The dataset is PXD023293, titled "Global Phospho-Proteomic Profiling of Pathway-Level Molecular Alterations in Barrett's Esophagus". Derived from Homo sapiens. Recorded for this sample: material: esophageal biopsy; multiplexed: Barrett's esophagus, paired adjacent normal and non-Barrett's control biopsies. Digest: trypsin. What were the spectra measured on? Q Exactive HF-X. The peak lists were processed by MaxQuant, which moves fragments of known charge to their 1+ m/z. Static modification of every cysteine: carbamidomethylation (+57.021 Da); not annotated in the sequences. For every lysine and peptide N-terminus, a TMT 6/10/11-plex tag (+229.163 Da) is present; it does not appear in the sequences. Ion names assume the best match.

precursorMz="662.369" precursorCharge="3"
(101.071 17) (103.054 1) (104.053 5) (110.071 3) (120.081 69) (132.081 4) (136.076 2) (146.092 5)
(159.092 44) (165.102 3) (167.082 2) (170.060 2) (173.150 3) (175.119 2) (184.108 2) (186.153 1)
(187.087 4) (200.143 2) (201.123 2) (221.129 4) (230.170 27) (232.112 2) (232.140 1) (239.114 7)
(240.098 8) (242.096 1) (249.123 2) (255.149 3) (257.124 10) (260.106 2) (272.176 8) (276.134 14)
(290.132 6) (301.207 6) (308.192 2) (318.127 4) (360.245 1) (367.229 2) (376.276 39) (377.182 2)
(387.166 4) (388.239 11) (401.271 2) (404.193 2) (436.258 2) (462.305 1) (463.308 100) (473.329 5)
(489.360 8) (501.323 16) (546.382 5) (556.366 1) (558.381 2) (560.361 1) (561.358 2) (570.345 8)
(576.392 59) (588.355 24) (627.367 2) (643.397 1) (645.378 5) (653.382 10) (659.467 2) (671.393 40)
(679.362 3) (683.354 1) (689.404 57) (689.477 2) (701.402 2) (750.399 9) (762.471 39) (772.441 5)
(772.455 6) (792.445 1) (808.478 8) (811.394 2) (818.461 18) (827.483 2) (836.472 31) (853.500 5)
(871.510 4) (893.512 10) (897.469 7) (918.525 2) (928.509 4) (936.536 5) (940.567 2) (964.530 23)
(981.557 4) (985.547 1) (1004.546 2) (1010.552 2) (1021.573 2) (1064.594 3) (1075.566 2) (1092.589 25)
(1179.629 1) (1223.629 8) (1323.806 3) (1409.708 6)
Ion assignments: 376.276 (y1+ +K), 463.308 (y2+ +S), 576.392 (y3+ +I), 762.471 (y4+ +W), 893.512 (y5+ +M), 1021.573 (y6+ +Q), 301.207 (b1+ +A), 388.239 (b2+ +S), 501.323 (b3+ +L), 588.355 (b4+ +S), 689.404 (b5+ +T), 836.472 (b6+ +F), 964.530 (b7+ +Q), 1092.589 (b8+ +Q), 1223.629 (b9+ +M), 1409.708 (b10+ +W), 558.381 (y3-H2O+), 1004.546 (y6-NH3+), 570.345 (b4-H2O+), 671.393 (b5-H2O+), 818.461 (b6-H2O+), 1075.566 (b8-NH3+), 360.245 (a2+), 473.329 (a3+), 560.361 (a4+), 808.478 (a6+), 936.536 (a7+), 1064.594 (a8+), 201.123 (internal SL), 221.129 (internal TF-CO), 232.112 (internal QM-CO), 249.123 (internal TF), 257.124 (internal QQ), 260.106 (internal QM), 276.134 (internal FQ), 290.132 (internal MW-CO), 318.127 (internal MW), 377.182 (internal TFQ), 404.193 (internal FQQ), 101.071 (imm Q), 104.053 (imm M), 120.081 (imm F), 159.092 (imm W), 230.170 (intact tag)
Putative peptide: ASLSTFQQMWISK
Chance of being right: 99%
PTMs: only the fixed ones | Formula: C85[13C]8H147N19[15N]2O24S | Calculated mass: 1984.0858 Da | Intensity explained: 81% | Bond coverage: 12 of 12 | Measured neutral mass: 1984.085 Da | Peptide ends: one end was not made by the enzyme | Residues whose order the peaks leave open: none